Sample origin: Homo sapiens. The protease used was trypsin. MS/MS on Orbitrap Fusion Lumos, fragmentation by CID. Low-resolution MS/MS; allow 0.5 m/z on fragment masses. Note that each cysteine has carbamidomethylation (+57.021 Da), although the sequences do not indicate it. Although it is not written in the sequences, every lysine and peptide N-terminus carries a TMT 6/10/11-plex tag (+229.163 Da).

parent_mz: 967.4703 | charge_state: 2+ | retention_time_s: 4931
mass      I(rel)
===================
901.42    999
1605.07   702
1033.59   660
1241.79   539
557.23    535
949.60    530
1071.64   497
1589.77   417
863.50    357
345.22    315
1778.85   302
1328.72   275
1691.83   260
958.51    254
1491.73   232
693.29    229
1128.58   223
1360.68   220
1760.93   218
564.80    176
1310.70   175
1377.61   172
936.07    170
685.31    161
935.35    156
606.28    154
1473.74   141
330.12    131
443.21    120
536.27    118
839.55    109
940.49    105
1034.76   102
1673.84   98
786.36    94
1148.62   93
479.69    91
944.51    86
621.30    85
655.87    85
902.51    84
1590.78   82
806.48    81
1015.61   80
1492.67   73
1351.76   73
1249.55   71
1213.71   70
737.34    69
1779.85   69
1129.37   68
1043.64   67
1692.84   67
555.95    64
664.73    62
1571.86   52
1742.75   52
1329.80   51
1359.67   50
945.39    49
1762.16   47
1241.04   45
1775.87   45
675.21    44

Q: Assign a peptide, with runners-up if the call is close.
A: {"DPDQTDGLGLSYLSSH": "99%"}

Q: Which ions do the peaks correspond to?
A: 330.12 y3, 443.21 y4, 606.28 y5, 693.29 y6, 806.48 y7, 863.50 y8, 1033.59 y10, 1148.62 y11, 1249.55 y12, 1377.61 y13, 1589.77 y15, 345.22 b1, 557.23 b3, 685.31 b4, 786.36 b5, 901.42 b6, 1071.64 b8, 1128.58 b9, 1241.79 b10, 1328.72 b11, 1491.73 b12, 1691.83 b14, 1778.85 b15, 675.21 y6-H2O, 1015.61 y10-H2O, 1359.67 y13-H2O, 1360.68 y13-NH3, 1571.86 y15-H2O, 940.49 b7-H2O, 1310.70 b11-H2O, 1473.74 b12-H2O, 1673.84 b14-H2O, 1760.93 b15-H2O, 1043.64 a8, 1213.71 a10, 902.51 b6 isotope, 1034.76 y10 isotope, 1329.80 b11 isotope, 1590.78 y15 isotope, 1692.84 b14 isotope, 1779.85 b15 isotope

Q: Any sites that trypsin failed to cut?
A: No missed sites.